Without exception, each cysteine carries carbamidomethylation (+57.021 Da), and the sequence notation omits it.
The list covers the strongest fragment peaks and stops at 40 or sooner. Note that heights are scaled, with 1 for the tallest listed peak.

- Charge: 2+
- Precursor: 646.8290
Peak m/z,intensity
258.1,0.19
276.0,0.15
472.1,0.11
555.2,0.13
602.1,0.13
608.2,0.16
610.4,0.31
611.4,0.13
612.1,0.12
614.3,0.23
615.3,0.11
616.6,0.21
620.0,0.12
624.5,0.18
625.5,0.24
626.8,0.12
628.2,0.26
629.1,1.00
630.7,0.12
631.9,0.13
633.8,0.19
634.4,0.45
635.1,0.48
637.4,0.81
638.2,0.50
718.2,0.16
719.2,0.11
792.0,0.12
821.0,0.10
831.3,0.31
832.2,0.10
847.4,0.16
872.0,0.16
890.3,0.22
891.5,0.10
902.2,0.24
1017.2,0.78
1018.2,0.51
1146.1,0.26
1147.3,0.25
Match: RGEEFVLADEK, probability 0.98
Modifications: none
Molecular formula: C56H89N15O20
Explained intensity: 33%
Backbone bonds with an ion: 5 of 10
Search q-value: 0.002
Protein: Remorin C-terminal domain-containing protein (KP509_31G062800, A0A8T2QZE4)
Position in protein: 161-171
Organism: Ceratopteris richardii
Order taken from the database: R1-E4, F5-V6, E10-K11
Fragment annotation: 276.0 [y2] | 472.1 [b4] | 602.1 [b5-NH3] | 637.4 [parent-H2O²⁺] | 718.2 [b6] | 831.3 [b7] | 832.2 [b7 isotope] | 902.2 [b8] | 1017.2 [b9] | 1018.2 [b9 isotope]

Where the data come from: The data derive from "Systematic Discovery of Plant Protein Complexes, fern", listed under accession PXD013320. The biological source of the sample is Ceratopteris richardii. Enzyme: trypsin. The experiment used Orbitrap Fusion as its mass spectrometer. Fragment m/z values are accurate only to about 0.5.